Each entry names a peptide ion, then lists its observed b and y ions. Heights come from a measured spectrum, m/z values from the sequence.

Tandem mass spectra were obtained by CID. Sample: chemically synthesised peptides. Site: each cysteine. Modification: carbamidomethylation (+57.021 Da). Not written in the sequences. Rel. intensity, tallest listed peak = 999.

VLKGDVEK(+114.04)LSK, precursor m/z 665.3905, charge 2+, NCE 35
- 213.160   20 [b2]
- 234.145   30 [y2]
- 341.255   20 [b3]
- 347.229   20 [y3]
- 359.708   10 [y5++]
- 398.276   30 [b4]
- 492.280   20 [b8++]
- 495.267   20 [y8++]
- 513.303   70 [b5]
- 548.822   50 [b9++]
- 559.314   999 [y9++]
- 589.367   110 [y4]
- 592.338   50 [b10++]
- 612.372   80 [b6]
- 615.856   240 [y10++]
- 718.409   90 [y5]
- 741.414   50 [b7]
- 817.478   110 [y6]
- 932.505   60 [y7]
- 983.552   40 [b8]
- 989.526   549 [y8]
- 1096.636   70 [b9]
- 1117.621   120 [y9]
- 1183.668   90 [b10]

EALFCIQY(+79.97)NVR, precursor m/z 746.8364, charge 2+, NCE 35
- 274.187   40 [y2]
- 314.171   70 [b3]
- 388.230   140 [y3]
- 461.239   60 [b4]
- 516.720   180 [y7++]
- 590.254   999 [y8++]
- 621.270   70 [b5]
- 631.260   450 [y4]
- 646.797   559 [y9++]
- 682.315   40 [y10++]
- 734.354   110 [b6]
- 759.319   490 [y5]
- 862.413   70 [b7]
- 872.403   669 [y6]
- 1032.433   819 [y7]
- 1105.442   50 [b8]
- 1179.502   270 [y8]
- 1219.485   20 [b9]
- 1292.586   10 [y9]
- 1318.554   60 [b10]

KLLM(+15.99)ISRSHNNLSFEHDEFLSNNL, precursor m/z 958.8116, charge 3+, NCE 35
- 355.270   17 [b3]
- 360.188   34 [y3]
- 429.765   51 [b7++]
- 447.220   51 [y4]
- 541.811   51 [b9++]
- 544.754   34 [y9++]
- 560.304   51 [y5]
- 598.832   85 [b10++]
- 609.275   34 [y10++]
- 615.390   34 [b5]
- 655.854   51 [b11++]
- 682.810   34 [y11++]
- 702.422   34 [b6]
- 707.372   34 [y6]
- 712.396   220 [b12++]
- 726.326   34 [y12++]
- 755.912   152 [b13++]
- 782.868   51 [y13++]
- 829.446   186 [b14++]
- 836.415   102 [y7]
- 839.889   17 [y14++]
- 858.523   68 [b7]
- 893.967   711 [b15++]
- 896.910   51 [y15++]
- 945.555   34 [b8]
- 962.497   34 [b16++]
- 1020.010   457 [b17++]
- 1082.614   34 [b9]
- 1084.531   305 [b18++]
- 1088.501   68 [y9]
- 1130.522   51 [y19++]
- 1158.066   457 [b19++]
- 1187.065   51 [y20++]
- 1196.657   34 [b10]
- 1214.608   999 [b20++]
- 1217.543   102 [y10]
- 1258.124   102 [b21++]
- 1260.582   51 [y21++]
- 1315.145   186 [b22++]
- 1317.124   305 [y22++]
- 1364.612   68 [y11]
- 1373.666   186 [y23++]
- 1451.644   51 [y12]
- 1564.728   17 [y13]
- 1657.884   17 [b14]

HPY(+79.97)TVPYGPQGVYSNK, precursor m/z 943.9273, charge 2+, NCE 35
- 348.188   60 [y3]
- 446.730   60 [y8++]
- 478.149   60 [b3]
- 498.205   40 [b8++]
- 511.251   160 [y4]
- 546.731   20 [b9++]
- 556.772   30 [y10++]
- 579.196   70 [b4]
- 605.299   30 [y11++]
- 610.320   80 [y5]
- 610.760   80 [b10++]
- 639.271   60 [b11++]
- 654.833   50 [y12++]
- 667.341   140 [y6]
- 678.265   320 [b5]
- 688.805   40 [b12++]
- 705.357   40 [y13++]
- 770.337   80 [b13++]
- 775.317   50 [b6]
- 795.400   90 [y7]
- 813.853   200 [b14++]
- 826.871   70 [y14++]
- 870.875   230 [b15++]
- 875.398   539 [y15++]
- 892.452   130 [y8]
- 949.474   110 [y9]
- 995.402   70 [b8]
- 1092.455   30 [b9]
- 1112.537   30 [y10]
- 1209.590   999 [y11]
- 1220.514   70 [b10]
- 1277.535   40 [b11]
- 1308.658   90 [y12]
- 1376.604   150 [b12]
- 1409.706   250 [y13]
- 1539.667   120 [b13]
- 1626.699   20 [b14]
- 1652.736   260 [y14]
- 1740.742   20 [b15]

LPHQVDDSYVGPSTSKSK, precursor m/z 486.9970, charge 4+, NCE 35
- 147.113   60 [y1]
- 184.111   20 [y5+++]
- 211.144   200 [b2]
- 213.122   30 [y6+++]
- 225.140   20 [y4++]
- 234.145   60 [y2]
- 245.473   30 [y7+++]
- 264.480   10 [y8+++]
- 275.663   240 [y5++]
- 288.169   160 [b5++]
- 297.503   120 [y9+++]
- 319.179   30 [y6++]
- 345.682   110 [b6++]
- 348.203   50 [b3]
- 351.857   50 [y10+++]
- 362.240   50 [y3]
- 367.706   709 [y7++]
- 380.868   30 [y11+++]
- 396.217   999 [y8++]
- 403.196   90 [b7++]
- 419.210   60 [y12+++]
- 445.751   599 [y9++]
- 446.712   150 [b8++]
- 449.272   410 [y4]
- 457.553   70 [y13+++]
- 476.262   400 [b4]
- 527.282   130 [y10++]
- 528.243   400 [b9++]
- 533.262   30 [y15+++]
- 550.320   280 [y5]
- 570.798   210 [y11++]
- 571.281   170 [b16+++]
- 575.330   90 [b5]
- 577.777   220 [b10++]
- 578.948   100 [y16+++]
- 600.292   110 [b17+++]
- 606.288   410 [b11++]
- 611.299   240 [y17+++]
- 628.312   230 [y12++]
- 637.352   240 [y6]
- 685.825   380 [y13++]
- 690.357   30 [b6]
- 698.331   100 [b13++]
- 734.404   210 [y7]
- 735.360   60 [y14++]
- 791.426   260 [y8]
- 792.370   120 [b15++]
- 799.389   20 [y15++]
- 805.384   30 [b7]
- 890.494   10 [y9]
- 892.416   60 [b8]
- 1055.479   140 [b9]
- 1154.548   20 [b10]